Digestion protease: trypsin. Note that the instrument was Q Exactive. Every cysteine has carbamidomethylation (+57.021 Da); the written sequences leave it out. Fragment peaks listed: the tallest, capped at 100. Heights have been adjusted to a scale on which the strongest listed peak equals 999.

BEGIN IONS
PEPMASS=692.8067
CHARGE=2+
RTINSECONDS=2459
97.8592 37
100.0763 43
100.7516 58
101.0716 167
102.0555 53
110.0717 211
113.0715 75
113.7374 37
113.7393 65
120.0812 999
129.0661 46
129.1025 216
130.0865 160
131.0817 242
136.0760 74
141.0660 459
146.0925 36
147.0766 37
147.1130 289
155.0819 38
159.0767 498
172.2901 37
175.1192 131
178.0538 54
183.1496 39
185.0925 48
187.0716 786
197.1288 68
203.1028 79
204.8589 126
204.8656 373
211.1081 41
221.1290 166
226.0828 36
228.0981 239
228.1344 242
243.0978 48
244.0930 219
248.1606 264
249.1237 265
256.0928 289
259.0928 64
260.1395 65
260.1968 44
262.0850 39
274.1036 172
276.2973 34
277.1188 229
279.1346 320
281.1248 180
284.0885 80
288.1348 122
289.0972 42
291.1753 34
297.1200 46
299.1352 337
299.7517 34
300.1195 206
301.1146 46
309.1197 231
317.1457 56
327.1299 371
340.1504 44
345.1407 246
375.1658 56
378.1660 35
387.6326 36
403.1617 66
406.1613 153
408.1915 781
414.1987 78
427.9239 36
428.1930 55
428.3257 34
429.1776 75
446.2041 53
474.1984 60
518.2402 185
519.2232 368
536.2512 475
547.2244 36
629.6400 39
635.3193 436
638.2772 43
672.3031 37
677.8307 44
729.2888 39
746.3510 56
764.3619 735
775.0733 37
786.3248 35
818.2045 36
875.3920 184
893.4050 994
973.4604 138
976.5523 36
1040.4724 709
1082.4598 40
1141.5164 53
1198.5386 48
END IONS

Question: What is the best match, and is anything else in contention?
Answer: ADGTFEEVQCTK
Reliability: confident, 99%
Other candidates: none close

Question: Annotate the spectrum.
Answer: 101.07 is immonium Q, 102.06 is immonium E, 120.08 is immonium F, 129.10 is y1-H2O, 130.09 is y1-NH3, 147.11 is y1, 159.08 is a2, 187.07 is b2, 221.13 is int TF-CO, 226.08 is b3-H2O, 228.13 is int VQ, 244.09 is b3, 248.16 is y2, 249.12 is int TF, 256.09 is int DGT-H2O, 259.09 is int EE, 262.09 is int CT, 274.10 is int DGT, 277.12 is int FE, 289.10 is int QC, 317.15 is a4, 327.13 is b4-H2O, 345.14 is b4, 378.17 is int TFE, 406.16 is int FEE, 408.19 is y3, 474.20 is b5-H2O, 518.24 is y4-H2O, 519.22 is y4-NH3, 536.25 is y4, 635.32 is y5, 746.35 is y6-H2O, 764.36 is y6, 875.39 is y7-H2O, 893.41 is y7, 1040.47 is y8, 1141.52 is y9, 1198.54 is y10

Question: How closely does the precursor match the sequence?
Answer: +0.9 ppm, based on a calculated m/z of 692.8061.